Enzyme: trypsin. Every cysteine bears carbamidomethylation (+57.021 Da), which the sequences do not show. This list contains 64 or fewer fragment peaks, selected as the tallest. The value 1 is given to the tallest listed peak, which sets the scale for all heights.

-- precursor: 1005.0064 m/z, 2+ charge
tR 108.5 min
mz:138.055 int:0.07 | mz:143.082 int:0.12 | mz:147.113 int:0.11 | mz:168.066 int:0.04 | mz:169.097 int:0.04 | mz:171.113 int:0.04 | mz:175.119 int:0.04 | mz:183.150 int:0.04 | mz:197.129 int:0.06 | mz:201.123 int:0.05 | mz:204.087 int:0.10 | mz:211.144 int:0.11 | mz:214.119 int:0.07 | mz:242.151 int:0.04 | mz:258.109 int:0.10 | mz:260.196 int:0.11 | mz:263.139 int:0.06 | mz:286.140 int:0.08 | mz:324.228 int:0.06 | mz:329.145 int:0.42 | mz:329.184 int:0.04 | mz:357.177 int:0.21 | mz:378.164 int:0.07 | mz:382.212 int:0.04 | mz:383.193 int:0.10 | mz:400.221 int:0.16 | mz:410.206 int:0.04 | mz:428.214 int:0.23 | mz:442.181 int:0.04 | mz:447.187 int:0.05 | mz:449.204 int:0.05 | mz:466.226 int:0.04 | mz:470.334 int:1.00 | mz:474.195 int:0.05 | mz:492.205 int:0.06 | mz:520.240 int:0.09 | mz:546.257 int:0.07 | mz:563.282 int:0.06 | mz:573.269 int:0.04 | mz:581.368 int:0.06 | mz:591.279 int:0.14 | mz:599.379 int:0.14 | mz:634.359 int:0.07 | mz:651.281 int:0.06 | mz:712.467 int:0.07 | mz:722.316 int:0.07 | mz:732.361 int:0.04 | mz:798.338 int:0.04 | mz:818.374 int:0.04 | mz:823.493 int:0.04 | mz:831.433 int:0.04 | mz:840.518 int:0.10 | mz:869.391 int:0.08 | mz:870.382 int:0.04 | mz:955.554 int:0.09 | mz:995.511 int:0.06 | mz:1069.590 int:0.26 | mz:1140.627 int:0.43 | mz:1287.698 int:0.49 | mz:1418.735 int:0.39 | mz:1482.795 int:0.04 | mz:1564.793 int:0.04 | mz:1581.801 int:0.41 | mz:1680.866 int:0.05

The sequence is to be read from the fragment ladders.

Precursor: m/z 1005.0064; charge: 2+; neutral mass: 2007.998 Da.

The y series is read from the C-terminus and starts from water plus a proton (19.018):
y1 147.113: +128.095 = K
y2 260.196: +113.083 = L/I
y4 470.334: +210.138 = maybe L/I + P; order not shown
y5 599.379: +129.045 = E
y6 712.467: +113.088 = L/I
y7 840.518: +128.051 = Q
y8 955.554: +115.036 = D
y9 1069.590: +114.036 = N
y10 1140.627: +71.037 = A
y11 1287.698: +147.071 = F
y12 1418.735: +131.037 = M
y13 1581.801: +163.066 = Y
y14 1680.866: +99.065 = V
From the last y ion to the whole peptide (MH+): 328.14 = an unresolved gap

Series: b; read from: N-terminus; start: a proton (1.007):
b2 143.082: +142.075 = perhaps A + A
b3 214.119: +71.037 = A
b4 329.145: +115.026 = D
b5 428.214: +99.069 = V
b6 591.279: +163.065 = Y
b7 722.316: +131.037 = M
b8 869.391: +147.075 = F

So far the sequence reads [142.075]ADVYMFANDQLE[210.138]LK, with masses in place of the unread parts. Read L as L or I.

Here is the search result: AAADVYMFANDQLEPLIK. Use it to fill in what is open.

Gap 142.075 -> AA (142.074)
Gap 210.138 -> PL (210.137)
The whole peptide comes to 2007.998 Da, against 2007.998 measured.

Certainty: very high
Matched peaks: 143.082 b2; 147.113 y1; 183.150 internal-PL-CO; 211.144 internal-PL; 214.119 b3; 242.151 internal-QL; 258.109 internal-AAD; 260.196 y2; 263.139 internal-VY; 286.140 internal-ADV; 324.228 internal-PLI; 329.145 b4; 357.177 internal-DQL; 378.164 internal-DVY; 400.221 a5; 410.206 b5-H2O; 428.214 b5; 442.181 internal-YMF; 449.204 internal-ADVY; 470.334 y4; 563.282 a6; 573.269 b6-H2O; 581.368 y5-H2O; 591.279 b6; 599.379 y5; 712.467 y6; 722.316 b7; 823.493 y7-NH3; 840.518 y7; 869.391 b8; 955.554 y8; 1069.590 y9; 1140.627 y10; 1287.698 y11; 1418.735 y12; 1581.801 y13; 1680.866 y14